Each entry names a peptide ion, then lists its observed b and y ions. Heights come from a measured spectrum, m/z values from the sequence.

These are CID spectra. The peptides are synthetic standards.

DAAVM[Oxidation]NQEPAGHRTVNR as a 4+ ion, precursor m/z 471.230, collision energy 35
187.071|9 b2
258.108|7 b3
336.521|9 y9^3
357.177|4 b4
420.233|3 y7^2
422.222|1 y11^3
455.752|3 y8^2
460.236|6 y12^3
465.214|2 b13^3
504.212|27 b5
509.248|40 y13^3
542.271|53 y14^3
565.950|100 y15^3
568.800|8 y10^2
569.934|2 b16^3
689.850|2 y12^2
746.314|2 b7

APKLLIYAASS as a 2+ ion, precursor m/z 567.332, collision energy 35
193.082|20 y2
264.119|6 y3
297.192|6 b3
335.156|10 y4
400.257|6 b7^2
410.276|8 b4
435.776|24 b8^2
471.295|39 b9^2
483.287|8 y9^2
498.219|63 y5
514.811|86 b10^2
523.360|53 b5
531.813|14 y10^2
611.304|29 y6
636.444|100 b6
724.388|6 y7
799.508|51 b7
837.472|8 y8
870.545|43 b8
941.582|80 b9
965.567|4 y9
1028.614|4 b10

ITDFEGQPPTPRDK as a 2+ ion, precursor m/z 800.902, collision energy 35
330.166|2 b3
477.234|2 b4
498.267|4 y9^2
515.294|27 y4
562.788|2 y10^2
606.277|9 b5
616.341|3 y5
636.323|23 y11^2
663.298|3 b6
670.336|3 b12^2
693.836|11 y12^2
713.394|8 y6
727.849|2 b13^2
744.360|8 y13^2
791.357|43 b7
810.447|100 y7
888.410|2 b8
938.505|4 y8
995.527|21 y9
1086.510|8 b10
1124.569|6 y10
1271.638|2 y11
1386.665|1 y12
1454.691|3 b13

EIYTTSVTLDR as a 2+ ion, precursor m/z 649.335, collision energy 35
243.134|9 b2
290.146|13 y2
403.230|23 y3
406.197|6 b3
446.740|4 y8^2
504.278|100 y4
507.245|6 b4
528.272|29 y9^2
584.814|6 y10^2
603.346|36 y5
608.293|7 b5
690.378|74 y6
695.325|5 b6
791.426|58 y7
794.393|5 b7
892.473|42 y8
895.441|5 b8
1008.525|2 b9
1055.537|47 y9
1123.552|1 b10

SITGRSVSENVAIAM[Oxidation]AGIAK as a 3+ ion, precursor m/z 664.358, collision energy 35
201.123|2 b2
218.150|5 y2
258.150|1 b5^2
301.666|1 b6^2
302.171|1 b3
303.668|2 y6^2
331.234|11 y3
339.186|2 y7^2
359.193|3 b4
388.255|7 y4
394.717|2 b8^2
395.728|6 y8^2
431.247|12 y9^2
459.293|8 y5
480.781|5 y10^2
515.294|8 b5
516.259|14 b10^2
565.794|58 b11^2
601.312|41 b12^2
602.326|16 b6
606.328|59 y6
645.840|100 y13^2
657.854|34 b13^2
677.365|42 y7
693.373|15 b14^2
695.374|4 y14^2
701.394|9 b7
738.890|10 y15^2
766.891|14 b15^2
788.426|13 b8
790.449|44 y8
802.409|23 b16^2
816.941|8 y16^2
830.920|21 b17^2
845.451|9 y17^2
861.486|54 y9
887.462|38 b18^2
895.975|26 y18^2
917.469|6 b9
922.980|23 b19^2
952.517|4 y19^2
960.555|5 y10
1031.512|5 b10
1074.598|1 y11
1130.580|4 b11
1201.617|6 b12

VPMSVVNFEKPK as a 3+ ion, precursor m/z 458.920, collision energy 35
197.128|5 b2
244.166|5 y2
324.689|7 y5^2
372.261|5 y3
381.711|10 y6^2
415.201|2 b4
431.245|5 y7^2
480.779|2 y8^2
501.303|10 y4
514.269|12 b5
524.295|21 y9^2
589.816|100 y10^2
613.338|7 b6
614.823|5 b11^2
638.342|74 y11^2
648.372|10 y5
727.381|5 b7
762.414|5 y6

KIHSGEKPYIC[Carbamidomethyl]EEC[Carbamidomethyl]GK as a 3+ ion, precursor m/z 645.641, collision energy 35
233.642|6 b4^2
242.186|6 b2
262.153|2 b5^2
364.165|12 y3
379.245|10 b3
390.722|6 b7^2
391.644|6 y6^2
439.248|6 b8^2
448.186|6 y7^2
466.277|4 b4
493.208|10 y4
520.780|10 b9^2
523.299|8 b5
529.718|8 y8^2
577.322|18 b10^2
578.244|41 y9^2
622.250|25 y5
652.341|6 b6
657.337|4 b11^2
706.813|4 y11^2
721.858|6 b12^2
735.324|27 y12^2
778.840|88 y13^2
780.436|39 b7
782.281|37 y6
786.380|18 b13^2
847.369|100 y14^2
866.395|10 b14^2
877.489|4 b8
894.906|12 b15^2
895.365|31 y7
903.911|63 y15^2
1040.552|4 b9
1058.428|6 y8
1155.481|14 y9

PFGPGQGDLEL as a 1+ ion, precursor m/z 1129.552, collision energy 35
456.224|3 b5
584.283|14 b6
641.304|8 b7
674.336|4 y6
731.357|3 y7
756.331|50 b8
828.410|54 y8
869.415|14 b9
885.431|100 y9
998.458|51 b10
1032.500|9 y10

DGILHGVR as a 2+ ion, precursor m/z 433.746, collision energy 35
173.056|1 b2
175.119|6 y1
234.638|10 y4^2
274.187|3 y2
286.140|31 b3
291.180|30 y5^2
331.209|36 y3
347.722|8 y6^2
376.232|100 y7^2
399.224|7 b4
468.268|59 y4
536.283|20 b5
581.352|54 y5
593.304|2 b6
692.373|6 b7

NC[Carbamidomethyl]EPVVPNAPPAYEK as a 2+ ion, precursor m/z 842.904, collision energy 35
275.081|5 b2
404.123|11 b3
600.245|5 b5
641.346|4 y12^2
699.313|44 b6
704.361|16 y6
705.867|6 y13^2
775.398|2 y7
785.882|1 y14^2
981.446|10 b9
986.494|100 y9
1085.563|10 y10
1246.589|1 b12
1281.684|31 y12
1409.652|1 b13
1410.726|4 y13
1538.694|1 b14

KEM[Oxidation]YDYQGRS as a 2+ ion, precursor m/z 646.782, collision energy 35
258.145|3 b2
305.651|1 y5^2
319.172|18 y3
342.139|1 b5^2
405.180|8 b3
447.231|18 y4
487.700|1 b7^2
516.211|2 b8^2
518.214|5 y8^2
568.244|6 b4
582.735|6 y9^2
594.261|31 b9^2
610.294|100 y5
683.271|45 b5
725.321|33 y6
846.334|3 b6
888.385|27 y7
974.392|5 b7
1031.414|1 b8
1035.420|29 y8
1164.463|35 y9

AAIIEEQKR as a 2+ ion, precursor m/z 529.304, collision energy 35
175.119|9 y1
256.166|34 b3
303.214|7 y2
345.182|3 y5^2
369.250|8 b4
401.725|53 y6^2
431.272|17 y3
458.267|95 y7^2
493.785|22 y8^2
498.292|7 b5
560.315|42 y4
627.335|3 b6
689.358|100 y5
755.393|4 b7
802.442|72 y6
883.488|3 b8
915.526|10 y7

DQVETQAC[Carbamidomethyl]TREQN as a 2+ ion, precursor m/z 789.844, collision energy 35
244.093|13 b2
343.161|7 b3
390.162|3 y3
472.204|2 b4
546.263|15 y4
573.251|9 b5
595.267|3 b10^2
618.767|4 y10^2
647.311|11 y5
659.788|8 b11^2
668.302|18 y11^2
701.310|16 b6
723.818|61 b12^2
732.331|14 y12^2
772.347|100 b7
807.341|34 y6
878.378|24 y7
932.378|12 b8
1006.437|12 y8
1107.485|12 y9
1189.527|27 b10
1236.527|17 y10
1318.569|12 b11
1335.596|2 y11